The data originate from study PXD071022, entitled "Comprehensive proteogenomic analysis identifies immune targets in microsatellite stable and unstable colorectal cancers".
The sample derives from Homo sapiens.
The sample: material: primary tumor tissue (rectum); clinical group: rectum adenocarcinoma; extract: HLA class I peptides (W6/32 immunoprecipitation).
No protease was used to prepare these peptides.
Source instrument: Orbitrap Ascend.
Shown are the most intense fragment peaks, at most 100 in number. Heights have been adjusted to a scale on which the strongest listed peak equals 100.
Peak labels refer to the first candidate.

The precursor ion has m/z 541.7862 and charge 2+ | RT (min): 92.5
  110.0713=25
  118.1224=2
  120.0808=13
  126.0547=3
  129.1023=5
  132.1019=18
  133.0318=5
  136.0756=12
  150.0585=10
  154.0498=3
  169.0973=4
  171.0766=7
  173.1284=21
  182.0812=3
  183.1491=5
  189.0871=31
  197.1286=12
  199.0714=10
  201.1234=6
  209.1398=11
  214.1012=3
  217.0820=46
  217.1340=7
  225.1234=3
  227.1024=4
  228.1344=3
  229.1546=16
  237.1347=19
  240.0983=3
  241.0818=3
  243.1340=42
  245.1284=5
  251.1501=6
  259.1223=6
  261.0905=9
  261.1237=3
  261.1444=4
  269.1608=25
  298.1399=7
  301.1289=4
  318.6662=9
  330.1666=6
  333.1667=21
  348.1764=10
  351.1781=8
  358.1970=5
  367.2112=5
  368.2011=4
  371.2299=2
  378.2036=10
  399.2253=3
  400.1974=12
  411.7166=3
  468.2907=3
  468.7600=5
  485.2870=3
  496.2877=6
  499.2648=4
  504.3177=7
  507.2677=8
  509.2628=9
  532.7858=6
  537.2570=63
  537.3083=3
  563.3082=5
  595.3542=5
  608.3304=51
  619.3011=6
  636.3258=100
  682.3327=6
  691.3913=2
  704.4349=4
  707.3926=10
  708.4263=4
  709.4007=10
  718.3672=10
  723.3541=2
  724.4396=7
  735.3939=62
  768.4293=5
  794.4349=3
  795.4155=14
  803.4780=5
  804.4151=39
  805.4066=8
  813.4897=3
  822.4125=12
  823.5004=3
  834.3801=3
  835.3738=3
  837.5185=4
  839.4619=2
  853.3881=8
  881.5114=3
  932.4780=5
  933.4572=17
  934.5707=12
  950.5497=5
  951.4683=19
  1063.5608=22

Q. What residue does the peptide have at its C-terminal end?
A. L/I, leucine or isoleucine.

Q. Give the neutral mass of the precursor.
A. Neutral mass = 2 × (m/z − 1.00728) = 1081.558 Da.

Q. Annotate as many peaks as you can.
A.
y1 +L	132.10
y2 +E	261.14
y3 +S	348.18
b2 +HV	237.13
b3 +N	351.18
b4 +W	537.26
b5 +V	636.33
b5^2+	318.67
b6 +V	735.39
b6^2+	368.20
b7^2+ +S	411.72
b8 +E	951.47
y2-18	243.13
y3-18	330.17
b3-18	333.17
b5-17	619.30
b6-17	718.37
b7-18	804.42
b7-17	805.41
b8-18	933.46
a2	209.14
a4	509.26
a5	608.33
int(SE-28)	189.09
int(SE-18)	199.07
int(SE)	217.08
int(NW)	301.13
int(VNW)	400.20
int(VNWV)	499.26
immonium H	110.07

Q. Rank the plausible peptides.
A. HVNWVVSEL (very strong)

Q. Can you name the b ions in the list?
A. b2, b3, b4, b5, b6, b7 and b8.